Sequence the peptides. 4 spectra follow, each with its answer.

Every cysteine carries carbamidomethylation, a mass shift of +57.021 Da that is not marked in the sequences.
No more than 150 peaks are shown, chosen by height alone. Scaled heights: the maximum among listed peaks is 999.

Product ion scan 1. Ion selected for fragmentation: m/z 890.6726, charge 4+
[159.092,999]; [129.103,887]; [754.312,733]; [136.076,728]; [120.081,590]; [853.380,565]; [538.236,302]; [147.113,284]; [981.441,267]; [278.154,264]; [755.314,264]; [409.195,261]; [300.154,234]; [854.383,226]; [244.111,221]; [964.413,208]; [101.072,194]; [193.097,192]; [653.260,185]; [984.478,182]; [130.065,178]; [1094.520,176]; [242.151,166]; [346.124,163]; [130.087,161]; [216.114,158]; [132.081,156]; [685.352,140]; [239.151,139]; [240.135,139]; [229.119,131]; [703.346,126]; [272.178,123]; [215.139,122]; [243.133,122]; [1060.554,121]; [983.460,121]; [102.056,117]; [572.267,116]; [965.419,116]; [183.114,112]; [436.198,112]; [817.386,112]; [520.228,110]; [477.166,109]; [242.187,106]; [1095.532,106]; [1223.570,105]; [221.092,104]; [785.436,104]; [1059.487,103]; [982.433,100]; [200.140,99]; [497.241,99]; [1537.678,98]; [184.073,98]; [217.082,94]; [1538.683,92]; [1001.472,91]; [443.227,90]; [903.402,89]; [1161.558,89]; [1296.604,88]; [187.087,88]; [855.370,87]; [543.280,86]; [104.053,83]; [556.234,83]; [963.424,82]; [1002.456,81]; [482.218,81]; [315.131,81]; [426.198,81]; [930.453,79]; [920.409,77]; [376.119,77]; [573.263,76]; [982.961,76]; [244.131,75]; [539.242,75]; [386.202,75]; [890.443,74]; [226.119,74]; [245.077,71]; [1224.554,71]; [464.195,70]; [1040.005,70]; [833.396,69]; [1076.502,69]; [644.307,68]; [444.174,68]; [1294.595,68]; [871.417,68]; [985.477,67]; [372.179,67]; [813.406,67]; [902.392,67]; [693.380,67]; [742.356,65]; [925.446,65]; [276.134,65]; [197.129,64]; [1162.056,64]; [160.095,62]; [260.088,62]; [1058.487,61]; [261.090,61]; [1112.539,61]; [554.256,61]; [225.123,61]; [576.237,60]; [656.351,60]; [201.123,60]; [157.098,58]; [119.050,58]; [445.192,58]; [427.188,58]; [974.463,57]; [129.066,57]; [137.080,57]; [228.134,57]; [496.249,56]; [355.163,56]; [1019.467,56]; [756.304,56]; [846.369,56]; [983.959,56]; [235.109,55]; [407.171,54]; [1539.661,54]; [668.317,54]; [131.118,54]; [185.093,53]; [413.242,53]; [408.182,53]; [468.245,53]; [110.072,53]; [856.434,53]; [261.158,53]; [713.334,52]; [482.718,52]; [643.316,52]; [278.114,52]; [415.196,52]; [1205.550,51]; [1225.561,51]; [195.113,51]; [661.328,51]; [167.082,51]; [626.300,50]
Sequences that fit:
1. QKEQFSDGVGYGWIDALKDQAELQVTDEMMK (confidence 99%)
Assignments: 101.072: a1, 102.056: imm. E, 104.053: imm. M, 120.081: b2-H2O^2, 129.103: y1-H2O, 130.087: y1-NH3, 136.076: imm. Y, 137.080: imm. Y 13C, 147.113: y1, 157.098: internal-GV, 159.092: imm. W, 160.095: imm. W 13C, 183.114: internal-VT-H2O, 185.093: b3-NH3^2, 193.097: internal-GY-CO, 200.140: internal-QV-CO, 201.123: internal-VT, 215.139: internal-EL-CO, 217.082: internal-TD, 221.092: internal-GY, 225.123: internal-EL-H2O, 228.134: internal-QV, 229.119: internal-ID, 235.109: internal-FS, 239.151: b2-H2O, 240.135: b2-NH3, 242.151: internal-LQ, 242.187: internal-LK, 243.133: internal-EL, 244.131: internal-KD, 245.077: internal-DE, 260.088: internal-SDG, 261.090: internal-EM, 276.134: internal-QF, 278.114: internal-GYG, 278.154: y2, 300.154: internal-IDA, 315.131: internal-DQA, 346.124: internal-TDE, 376.119: internal-DEM, 386.202: b3, 407.171: internal-YGW, 409.195: y3, 413.242: internal-IDAL, 415.196: internal-WID, 427.188: y7^2, 443.227: internal-KDQA, 444.174: internal-DQAE, 445.192: internal-VTDE, 464.195: internal-GYGW, 477.166: internal-TDEM, 482.218: y8-H2O^2, 482.718: y8-H2O^2 13C, 496.249: b4-H2O, 497.241: b4-NH3, 520.228: y4-H2O, 538.236: y4, 539.242: y4 13C, 643.316: b5-H2O, 644.307: b5-NH3, 653.260: y5, 661.328: b5, 713.334: b19^3, 754.312: y6, 755.314: y6 13C, 833.396: y14^2, 846.369: b7-NH3, 853.380: y7, 854.383: y7 13C, 902.392: b8-H2O, 920.409: b8, 925.446: y16^2, 963.424: y8-H2O, 964.413: y8-NH3, 965.419: y8-NH3 13C, 974.463: y17-NH3^2, 981.441: y8, 982.961: y17^2, 983.460: y17^2 13C, 983.959: y17^2 13C2, 1001.472: b9-H2O, 1002.456: b9-NH3, 1019.467: b9, 1058.487: b10-H2O, 1059.487: b10-NH3, 1076.502: b10, 1094.520: y9, 1095.532: y9 13C, 1205.550: y10-H2O, 1223.570: y10, 1294.595: y11, 1296.604: b12, 1537.678: y13, 1538.683: y13 13C

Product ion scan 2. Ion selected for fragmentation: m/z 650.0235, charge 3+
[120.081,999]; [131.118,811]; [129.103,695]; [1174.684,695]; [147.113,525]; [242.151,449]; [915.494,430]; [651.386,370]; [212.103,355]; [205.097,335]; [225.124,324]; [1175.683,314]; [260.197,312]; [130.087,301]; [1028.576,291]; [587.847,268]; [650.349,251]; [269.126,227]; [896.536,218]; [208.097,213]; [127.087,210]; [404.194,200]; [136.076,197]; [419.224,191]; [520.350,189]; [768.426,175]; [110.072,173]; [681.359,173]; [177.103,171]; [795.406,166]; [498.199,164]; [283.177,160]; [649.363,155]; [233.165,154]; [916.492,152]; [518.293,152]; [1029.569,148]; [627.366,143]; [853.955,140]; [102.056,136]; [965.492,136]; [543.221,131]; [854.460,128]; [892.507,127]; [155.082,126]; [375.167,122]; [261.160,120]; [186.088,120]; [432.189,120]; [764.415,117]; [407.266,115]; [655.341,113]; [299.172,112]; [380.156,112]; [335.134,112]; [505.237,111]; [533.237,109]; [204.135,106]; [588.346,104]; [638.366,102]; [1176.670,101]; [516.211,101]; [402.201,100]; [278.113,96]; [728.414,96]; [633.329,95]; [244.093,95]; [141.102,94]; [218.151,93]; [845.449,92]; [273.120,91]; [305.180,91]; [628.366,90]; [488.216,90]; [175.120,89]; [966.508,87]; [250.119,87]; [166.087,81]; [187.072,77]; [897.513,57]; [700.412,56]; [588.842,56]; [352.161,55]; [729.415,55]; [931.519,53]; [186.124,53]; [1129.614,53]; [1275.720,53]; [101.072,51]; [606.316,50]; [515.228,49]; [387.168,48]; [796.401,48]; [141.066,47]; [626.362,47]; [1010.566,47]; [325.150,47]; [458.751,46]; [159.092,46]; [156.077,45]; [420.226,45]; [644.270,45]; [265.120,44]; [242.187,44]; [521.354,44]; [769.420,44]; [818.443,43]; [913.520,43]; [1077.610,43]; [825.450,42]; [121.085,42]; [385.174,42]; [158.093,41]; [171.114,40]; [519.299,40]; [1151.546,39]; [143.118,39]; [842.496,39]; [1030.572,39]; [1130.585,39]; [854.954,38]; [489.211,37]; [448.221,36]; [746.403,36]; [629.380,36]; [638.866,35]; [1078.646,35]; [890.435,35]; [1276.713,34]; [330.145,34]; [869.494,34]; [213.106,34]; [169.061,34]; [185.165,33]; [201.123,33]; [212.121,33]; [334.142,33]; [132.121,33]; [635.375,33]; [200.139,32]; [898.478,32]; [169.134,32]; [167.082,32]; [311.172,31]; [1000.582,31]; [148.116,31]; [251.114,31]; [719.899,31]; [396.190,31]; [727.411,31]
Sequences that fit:
1. IQGPNYTPGKKEDLFIK (confidence 99%)
Assignments: 101.072: imm. Q, 102.056: imm. E, 120.081: imm. F, 121.085: imm. F 13C, 129.103: y1-H2O, 130.087: y1-NH3, 136.076: imm. Y, 147.113: y1, 148.116: y1 13C, 204.135: y3^2, 225.124: b2-NH3, 242.151: b2, 242.187: y2-H2O, 260.197: y2, 269.126: internal-GPN, 283.177: internal-PGK, 299.172: b3, 375.167: internal-PNY, 407.266: y3, 432.189: internal-GPNY, 520.350: y4, 521.354: y4 13C, 587.847: y10^2, 588.346: y10^2 13C, 588.842: y10^2 13C2, 635.375: y5, 638.366: y11^2, 638.866: y11^2 13C, 655.341: internal-PGKKED, 719.899: y12^2, 746.403: y6-H2O, 764.415: y6, 825.450: y14^2, 845.449: y15-NH3^2, 853.955: y15^2, 854.460: y15^2 13C, 854.954: y15^2 13C2, 892.507: y7, 1077.610: y9, 1174.684: y10, 1175.683: y10 13C, 1275.720: y11, 1276.713: y11 13C

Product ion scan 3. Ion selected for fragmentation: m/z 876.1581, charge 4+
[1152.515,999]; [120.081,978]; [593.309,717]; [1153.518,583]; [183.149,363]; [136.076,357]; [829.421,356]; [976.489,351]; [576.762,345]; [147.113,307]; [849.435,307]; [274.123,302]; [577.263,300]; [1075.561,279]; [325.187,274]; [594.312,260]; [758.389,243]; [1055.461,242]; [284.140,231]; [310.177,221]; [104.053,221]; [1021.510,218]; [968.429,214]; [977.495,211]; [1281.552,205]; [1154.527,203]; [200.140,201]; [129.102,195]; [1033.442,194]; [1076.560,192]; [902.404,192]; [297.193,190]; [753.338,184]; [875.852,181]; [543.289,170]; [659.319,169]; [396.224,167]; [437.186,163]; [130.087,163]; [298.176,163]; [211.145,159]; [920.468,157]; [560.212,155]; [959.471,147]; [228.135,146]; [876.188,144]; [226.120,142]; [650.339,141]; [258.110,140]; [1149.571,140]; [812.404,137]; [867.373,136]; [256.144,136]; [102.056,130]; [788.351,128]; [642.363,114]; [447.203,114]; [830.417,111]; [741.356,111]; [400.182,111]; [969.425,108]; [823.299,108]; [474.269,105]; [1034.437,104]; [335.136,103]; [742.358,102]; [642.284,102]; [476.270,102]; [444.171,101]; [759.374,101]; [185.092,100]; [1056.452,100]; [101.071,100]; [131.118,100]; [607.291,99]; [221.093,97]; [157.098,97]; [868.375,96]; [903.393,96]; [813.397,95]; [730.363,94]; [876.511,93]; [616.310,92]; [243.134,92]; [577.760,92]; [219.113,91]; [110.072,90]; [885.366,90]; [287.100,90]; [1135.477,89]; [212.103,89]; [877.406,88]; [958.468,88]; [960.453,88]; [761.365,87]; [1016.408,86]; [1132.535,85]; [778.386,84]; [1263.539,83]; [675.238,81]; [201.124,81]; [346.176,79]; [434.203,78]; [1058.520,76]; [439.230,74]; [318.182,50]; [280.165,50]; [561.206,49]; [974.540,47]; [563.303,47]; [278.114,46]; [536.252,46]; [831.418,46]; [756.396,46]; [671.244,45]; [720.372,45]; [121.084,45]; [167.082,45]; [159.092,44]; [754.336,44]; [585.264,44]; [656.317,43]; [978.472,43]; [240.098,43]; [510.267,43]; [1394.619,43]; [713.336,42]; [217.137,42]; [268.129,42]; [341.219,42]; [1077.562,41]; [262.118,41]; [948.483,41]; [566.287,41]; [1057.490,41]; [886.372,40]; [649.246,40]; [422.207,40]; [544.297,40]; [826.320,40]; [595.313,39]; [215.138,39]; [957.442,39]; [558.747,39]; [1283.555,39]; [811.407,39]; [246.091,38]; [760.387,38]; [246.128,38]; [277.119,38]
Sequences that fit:
1. VGYNPAGVAFVPISGFNGDNMLEPSTNCPWYK (confidence 99%)
Assignments: 102.056: imm. E, 104.053: imm. M, 120.081: imm. F, 121.084: imm. F 13C, 129.102: a2, 130.087: y1-NH3, 136.076: imm. Y, 147.113: y1, 157.098: b2, 159.092: imm. W, 167.082: internal-PS-H2O, 183.149: internal-PI-CO, 185.092: internal-PS, 201.124: internal-IS, 211.145: internal-PI, 212.103: internal-NP, 215.138: internal-LE-CO, 219.113: internal-AF, 221.093: internal-GY, 226.120: internal-PAG, 228.135: internal-AGV, 243.134: internal-LE, 246.091: internal-NM, 256.144: internal-PW-CO, 262.118: internal-FN, 278.114: internal-YN, 280.165: internal-PIS-H2O, 284.140: internal-PW, 287.100: internal-NGD, 298.176: internal-PIS, 310.177: y2, 318.182: internal-VAF, 325.187: internal-PAGV, 335.136: internal-GYN, 396.224: internal-PAGVA, 400.182: internal-PSTN, 434.203: b4, 444.171: internal-CPW, 447.203: internal-PWY, 543.289: internal-PAGVAF, 544.297: internal-PAGVAF 13C, 560.212: internal-PSTNC, 576.762: y9^2, 577.263: y9^2 13C, 577.760: y9^2 13C2, 585.264: b6-NH3, 593.309: y4, 594.312: y4 13C, 595.313: y4 13C2, 616.310: internal-PISGFN, 642.284: b7-NH3, 659.319: b7, 741.356: b8-NH3, 742.358: b8-NH3 13C, 753.338: y5, 754.336: y5 13C, 758.389: b8, 811.407: b9-H2O, 812.404: b9-NH3, 829.421: b9, 830.417: b9 13C, 831.418: b9 13C2, 867.373: y6, 868.375: y6 13C, 958.468: b10-H2O, 959.471: b10-NH3, 968.429: y7, 969.425: y7 13C, 976.489: b10, 977.495: b10 13C, 1055.461: y8, 1058.520: b11-NH3, 1075.561: b11, 1076.560: b11 13C, 1077.562: b11 13C2, 1135.477: y9-NH3, 1152.515: y9, 1153.518: y9 13C, 1154.527: y9 13C2, 1263.539: y10-H2O, 1281.552: y10

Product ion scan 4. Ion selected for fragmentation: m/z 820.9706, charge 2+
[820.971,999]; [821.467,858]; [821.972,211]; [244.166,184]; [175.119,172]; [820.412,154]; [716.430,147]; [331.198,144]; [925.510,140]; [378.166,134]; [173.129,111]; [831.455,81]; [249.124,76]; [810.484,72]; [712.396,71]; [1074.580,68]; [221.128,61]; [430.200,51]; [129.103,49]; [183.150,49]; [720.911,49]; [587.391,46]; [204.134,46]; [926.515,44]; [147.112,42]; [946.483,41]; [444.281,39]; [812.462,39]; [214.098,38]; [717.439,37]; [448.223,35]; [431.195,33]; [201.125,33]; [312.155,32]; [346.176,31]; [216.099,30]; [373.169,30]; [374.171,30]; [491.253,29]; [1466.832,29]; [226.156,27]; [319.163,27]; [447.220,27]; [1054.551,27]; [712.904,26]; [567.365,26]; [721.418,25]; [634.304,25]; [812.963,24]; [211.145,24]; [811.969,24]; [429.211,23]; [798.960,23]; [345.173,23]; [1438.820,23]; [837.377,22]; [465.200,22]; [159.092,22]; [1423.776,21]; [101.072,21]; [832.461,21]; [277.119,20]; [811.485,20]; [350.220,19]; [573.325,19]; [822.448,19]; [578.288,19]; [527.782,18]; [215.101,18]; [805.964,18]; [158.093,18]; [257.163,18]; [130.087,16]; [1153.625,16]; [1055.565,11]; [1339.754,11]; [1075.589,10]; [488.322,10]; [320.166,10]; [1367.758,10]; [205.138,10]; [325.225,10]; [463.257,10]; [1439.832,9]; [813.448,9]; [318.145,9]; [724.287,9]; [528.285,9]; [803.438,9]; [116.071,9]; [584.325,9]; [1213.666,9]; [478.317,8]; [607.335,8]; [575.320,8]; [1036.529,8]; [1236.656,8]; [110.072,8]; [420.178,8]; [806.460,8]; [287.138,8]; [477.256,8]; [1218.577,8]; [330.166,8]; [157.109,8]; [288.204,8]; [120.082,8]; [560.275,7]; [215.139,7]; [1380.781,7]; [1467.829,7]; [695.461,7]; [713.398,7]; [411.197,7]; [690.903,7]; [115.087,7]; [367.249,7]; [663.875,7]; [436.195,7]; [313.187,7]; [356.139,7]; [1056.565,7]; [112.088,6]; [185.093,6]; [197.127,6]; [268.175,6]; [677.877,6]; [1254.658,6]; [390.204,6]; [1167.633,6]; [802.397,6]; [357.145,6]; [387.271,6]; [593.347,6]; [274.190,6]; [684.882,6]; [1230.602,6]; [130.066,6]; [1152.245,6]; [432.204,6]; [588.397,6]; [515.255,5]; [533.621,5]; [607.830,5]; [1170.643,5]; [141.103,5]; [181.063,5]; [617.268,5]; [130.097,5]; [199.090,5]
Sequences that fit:
1. SIPIRKDDEVTIVR (confidence 99%)
Assignments: 112.088: imm. R-NH3, 157.109: y1-H2O, 158.093: y1-NH3, 173.129: a2, 175.119: y1, 183.150: internal-IP-CO, 197.127: internal-TI-H2O, 201.125: b2, 211.145: internal-IP, 215.139: internal-TI, 257.163: y2-NH3, 274.190: y2, 312.155: internal-EVT-H2O, 330.166: internal-EVT, 387.271: y3, 463.257: b8^2, 488.322: y4, 515.255: internal-RKDD, 527.782: b9^2, 528.285: b9^2 13C, 567.365: b5, 587.391: y5, 588.397: y5 13C, 607.335: y10-NH3^2, 663.875: y11-NH3^2, 695.461: b6, 712.396: y12-NH3^2, 712.904: y12-NH3^2 13C, 716.430: y6, 717.439: y6 13C, 720.911: y12^2, 721.418: y12^2 13C, 810.484: b7, 811.485: b7 13C, 811.969: parent-H2O^2, 812.462: parent-NH3^2, 812.963: parent-NH3^2 13C, 813.448: y7-H2O, 820.971: parent^2, 821.467: parent^2 13C, 821.972: parent^2 13C2, 831.455: y7, 832.461: y7 13C, 925.510: b8, 926.515: b8 13C, 946.483: y8, 1036.529: b9-H2O, 1054.551: b9, 1074.580: y9, 1075.589: y9 13C, 1153.625: b10, 1213.666: y10-NH3, 1236.656: b11-H2O, 1254.658: b11, 1339.754: a12, 1367.758: b12, 1423.776: y12-NH3, 1438.820: a13, 1439.832: a13 13C, 1466.832: b13, 1467.829: b13 13C

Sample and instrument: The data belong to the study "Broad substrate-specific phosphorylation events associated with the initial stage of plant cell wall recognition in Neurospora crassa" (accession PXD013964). Source species: Neurospora crassa. Proteins were digested with trypsin. Instrument used: Q Exactive.